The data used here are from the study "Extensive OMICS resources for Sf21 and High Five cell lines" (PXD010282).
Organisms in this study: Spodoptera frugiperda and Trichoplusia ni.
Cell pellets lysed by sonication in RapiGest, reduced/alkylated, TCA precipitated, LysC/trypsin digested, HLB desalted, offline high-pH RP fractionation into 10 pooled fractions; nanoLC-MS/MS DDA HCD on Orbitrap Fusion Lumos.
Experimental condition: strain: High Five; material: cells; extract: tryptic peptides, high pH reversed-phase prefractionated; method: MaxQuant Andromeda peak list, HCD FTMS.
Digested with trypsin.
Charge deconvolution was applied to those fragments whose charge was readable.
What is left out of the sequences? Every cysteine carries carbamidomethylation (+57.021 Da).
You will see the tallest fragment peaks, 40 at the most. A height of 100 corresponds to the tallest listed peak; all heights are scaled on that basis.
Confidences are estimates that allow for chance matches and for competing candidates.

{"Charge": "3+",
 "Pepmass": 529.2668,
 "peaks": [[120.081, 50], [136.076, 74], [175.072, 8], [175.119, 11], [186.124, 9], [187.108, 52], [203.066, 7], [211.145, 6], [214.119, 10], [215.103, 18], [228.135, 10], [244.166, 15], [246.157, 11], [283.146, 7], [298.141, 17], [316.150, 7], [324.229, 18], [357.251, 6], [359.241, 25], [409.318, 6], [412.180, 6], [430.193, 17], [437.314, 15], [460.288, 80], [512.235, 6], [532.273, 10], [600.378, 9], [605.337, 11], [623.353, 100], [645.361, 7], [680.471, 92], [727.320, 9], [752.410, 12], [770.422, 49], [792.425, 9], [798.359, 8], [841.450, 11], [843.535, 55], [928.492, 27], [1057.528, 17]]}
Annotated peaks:
- 175.119: y1
- 246.157: y2
- 359.241: y3
- 460.288: y4
- 623.353: y5
- 770.422: y6
- 841.450: y7
- 928.492: y8
- 1057.528: y9
- 203.066: b2
- 316.150: b3
- 430.193: b4
- 605.337: y5-H2O
- 752.410: y6-H2O
- 298.141: b3-H2O
- 412.180: b4-H2O
- 512.235: b5-NH3
- 727.320: b7-H2O
- 798.359: b8-H2O
- 175.072: a2
- 186.124: internal-NV-CO
- 214.119: internal-NV
- 228.135: internal-LN
- 120.081: imm F
- 136.076: imm Y
Proposed peptide: DSLNVESAFYTLAR [0.99]
Modified residues: none
Chemical formula: C70H108N18O24
Mass error: +0.1 ppm
Share of listed intensity explained: 65%
Order taken from the database: D1-S2